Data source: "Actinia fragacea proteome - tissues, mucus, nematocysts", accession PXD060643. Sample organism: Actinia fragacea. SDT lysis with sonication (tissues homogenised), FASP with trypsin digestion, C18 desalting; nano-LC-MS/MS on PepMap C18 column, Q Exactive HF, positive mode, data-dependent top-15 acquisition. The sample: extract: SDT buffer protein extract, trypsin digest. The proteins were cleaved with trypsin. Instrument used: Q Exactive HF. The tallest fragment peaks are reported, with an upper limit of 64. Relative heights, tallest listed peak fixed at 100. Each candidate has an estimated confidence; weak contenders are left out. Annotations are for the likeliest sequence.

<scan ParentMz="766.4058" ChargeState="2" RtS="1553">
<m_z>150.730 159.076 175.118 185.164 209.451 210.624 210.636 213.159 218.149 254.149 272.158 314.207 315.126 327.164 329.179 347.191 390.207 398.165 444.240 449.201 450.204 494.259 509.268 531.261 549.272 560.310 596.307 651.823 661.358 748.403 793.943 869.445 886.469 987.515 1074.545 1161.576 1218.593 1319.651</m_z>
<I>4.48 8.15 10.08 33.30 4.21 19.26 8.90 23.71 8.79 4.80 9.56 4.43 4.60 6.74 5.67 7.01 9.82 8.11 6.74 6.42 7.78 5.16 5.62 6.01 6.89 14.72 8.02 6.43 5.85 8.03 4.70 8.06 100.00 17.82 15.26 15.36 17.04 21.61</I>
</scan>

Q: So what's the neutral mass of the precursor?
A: Evaluating 2 × (m/z − 1.00728) gives 1530.797 Da.

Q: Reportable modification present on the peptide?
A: Nope.

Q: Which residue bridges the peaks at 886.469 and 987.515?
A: Subtraction gives 101.046, which matches the residue mass of threonine (T) (101.048).

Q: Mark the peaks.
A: 175.118 -> y(1), 390.207 -> y(3), 560.310 -> y(5), 661.358 -> y(6), 886.469 -> y(8), 987.515 -> y(9), 494.259 -> y(9) 2+, 1074.545 -> y(10), 1161.576 -> y(11), 1218.593 -> y(12), 1319.651 -> y(13), 213.159 -> b(2), 314.207 -> b(3), 869.445 -> y(8)-NH3, 185.164 -> a(2), 159.076 -> internal TG, 254.149 -> internal LTG-H2O, 272.158 -> internal LTG, 327.164 -> internal TPQ, 329.179 -> internal LSQ

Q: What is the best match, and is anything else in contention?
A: VLTGSSTPQTGLSQR
P(correct): 0.99
Other candidates: nothing close

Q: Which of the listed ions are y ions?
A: y1, y3, y5, y6, y8, y9, y10, y11, y12 and y13.

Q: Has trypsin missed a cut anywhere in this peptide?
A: No, none.

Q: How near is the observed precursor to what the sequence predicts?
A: Expected m/z 766.4074; deviation -2.0 ppm.